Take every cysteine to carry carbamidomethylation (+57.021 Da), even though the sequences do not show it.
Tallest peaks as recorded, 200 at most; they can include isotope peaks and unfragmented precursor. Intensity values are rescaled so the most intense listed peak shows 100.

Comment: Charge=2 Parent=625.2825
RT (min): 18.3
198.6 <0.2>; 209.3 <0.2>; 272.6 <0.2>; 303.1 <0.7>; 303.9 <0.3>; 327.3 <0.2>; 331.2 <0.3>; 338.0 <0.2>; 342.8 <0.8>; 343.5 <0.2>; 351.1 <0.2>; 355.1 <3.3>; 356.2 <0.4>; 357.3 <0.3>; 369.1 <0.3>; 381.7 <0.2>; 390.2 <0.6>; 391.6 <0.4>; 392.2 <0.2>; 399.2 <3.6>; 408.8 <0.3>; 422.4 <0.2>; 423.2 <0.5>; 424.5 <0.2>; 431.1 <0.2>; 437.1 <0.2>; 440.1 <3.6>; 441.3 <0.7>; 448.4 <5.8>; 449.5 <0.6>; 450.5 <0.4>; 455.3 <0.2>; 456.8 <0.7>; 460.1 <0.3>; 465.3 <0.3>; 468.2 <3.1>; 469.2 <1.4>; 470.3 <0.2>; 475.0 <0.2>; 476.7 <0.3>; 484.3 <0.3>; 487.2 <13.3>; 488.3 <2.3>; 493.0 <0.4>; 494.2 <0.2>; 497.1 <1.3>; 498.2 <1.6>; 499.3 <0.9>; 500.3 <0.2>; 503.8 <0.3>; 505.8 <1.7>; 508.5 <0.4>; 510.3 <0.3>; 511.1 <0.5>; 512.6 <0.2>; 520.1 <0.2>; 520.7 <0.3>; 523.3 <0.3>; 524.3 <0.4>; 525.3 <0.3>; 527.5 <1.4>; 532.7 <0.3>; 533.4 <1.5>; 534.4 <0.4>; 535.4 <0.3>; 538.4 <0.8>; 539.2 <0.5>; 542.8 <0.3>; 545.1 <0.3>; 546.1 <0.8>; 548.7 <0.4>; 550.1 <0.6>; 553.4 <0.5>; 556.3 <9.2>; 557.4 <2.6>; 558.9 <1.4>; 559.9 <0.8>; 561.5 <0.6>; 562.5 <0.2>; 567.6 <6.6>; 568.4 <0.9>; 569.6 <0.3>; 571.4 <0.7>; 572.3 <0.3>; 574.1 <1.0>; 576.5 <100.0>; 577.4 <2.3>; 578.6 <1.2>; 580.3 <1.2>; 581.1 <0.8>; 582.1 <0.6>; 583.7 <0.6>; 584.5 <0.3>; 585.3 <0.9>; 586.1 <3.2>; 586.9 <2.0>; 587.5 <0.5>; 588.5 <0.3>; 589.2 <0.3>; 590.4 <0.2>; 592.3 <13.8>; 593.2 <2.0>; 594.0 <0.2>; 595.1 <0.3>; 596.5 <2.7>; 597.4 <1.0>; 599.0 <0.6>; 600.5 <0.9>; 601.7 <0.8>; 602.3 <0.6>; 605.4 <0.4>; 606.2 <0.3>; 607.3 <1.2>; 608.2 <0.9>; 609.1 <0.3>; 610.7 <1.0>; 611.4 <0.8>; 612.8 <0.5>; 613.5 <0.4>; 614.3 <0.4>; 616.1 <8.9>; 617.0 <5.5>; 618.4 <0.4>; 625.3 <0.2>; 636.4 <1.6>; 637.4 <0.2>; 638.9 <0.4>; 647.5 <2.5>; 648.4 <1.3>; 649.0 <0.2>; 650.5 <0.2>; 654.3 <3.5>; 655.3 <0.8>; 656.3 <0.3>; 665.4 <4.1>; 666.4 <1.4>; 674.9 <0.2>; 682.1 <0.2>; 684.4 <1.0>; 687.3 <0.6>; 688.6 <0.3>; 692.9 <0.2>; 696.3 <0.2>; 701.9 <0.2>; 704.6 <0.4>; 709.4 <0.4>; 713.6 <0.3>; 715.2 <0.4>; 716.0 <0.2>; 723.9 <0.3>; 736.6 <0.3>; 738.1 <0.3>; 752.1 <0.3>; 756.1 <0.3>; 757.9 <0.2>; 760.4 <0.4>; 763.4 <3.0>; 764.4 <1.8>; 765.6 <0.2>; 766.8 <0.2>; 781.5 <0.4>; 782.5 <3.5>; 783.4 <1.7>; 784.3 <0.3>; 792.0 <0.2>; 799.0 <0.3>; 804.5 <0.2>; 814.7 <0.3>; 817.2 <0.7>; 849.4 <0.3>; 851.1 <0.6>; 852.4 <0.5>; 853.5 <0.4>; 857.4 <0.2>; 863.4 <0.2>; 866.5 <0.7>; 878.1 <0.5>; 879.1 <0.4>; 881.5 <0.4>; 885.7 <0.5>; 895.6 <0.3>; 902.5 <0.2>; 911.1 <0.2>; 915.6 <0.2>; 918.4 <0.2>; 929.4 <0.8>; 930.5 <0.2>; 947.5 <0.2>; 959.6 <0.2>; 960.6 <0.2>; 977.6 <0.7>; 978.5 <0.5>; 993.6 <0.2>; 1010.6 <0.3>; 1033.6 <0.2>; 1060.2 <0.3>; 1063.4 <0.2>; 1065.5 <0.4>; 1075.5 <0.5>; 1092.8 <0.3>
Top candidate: [-17.0265]-QQDLKS[+79.9663]PSQR (prob. 95%)
Chemical formula: C48H81N16O21P
Explained intensity: 60%
Cleavages seen: 4 of 9
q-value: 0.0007
From protein: Catenin alpha-3 (Ctnna3, Q65CL1)
Location: 192-201
Species: Mus musculus
Observed mass: 1248.550 Da
Stretches of unproven order: Q1-D3, P7-R10
Fragment ions: 355.1: b3+, 356.2: b3+ iso1, 399.2: y7-H3PO4++, 448.4: y7++, 468.2: b4+, 487.2: y4+, 488.3: y4+ iso1, 556.3: y5-H3PO4+, 557.4: y5-H3PO4+ iso1, 576.5: p-H3PO4++, 596.5: b5+, 597.4: b5+ iso1, 616.1: p-H2O++, 654.3: y5+, 655.3: y5+ iso1, 665.4: b6-H3PO4+, 666.4: b6-H3PO4+ iso1, 763.4: b6+, 764.4: b6+ iso1, 782.5: y6+, 783.4: y6+ iso1

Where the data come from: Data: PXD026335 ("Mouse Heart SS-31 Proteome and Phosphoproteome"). The sample was obtained from Mus musculus. The sample: material: heart; extract: phosphopeptide enrichment (Fe-IMAC); method: LTQ Orbitrap Velos, CID ion trap MS/MS. Protease for the digest: trypsin. Peptides were fragmented with CID. Fragment tolerance: 0.5 m/z.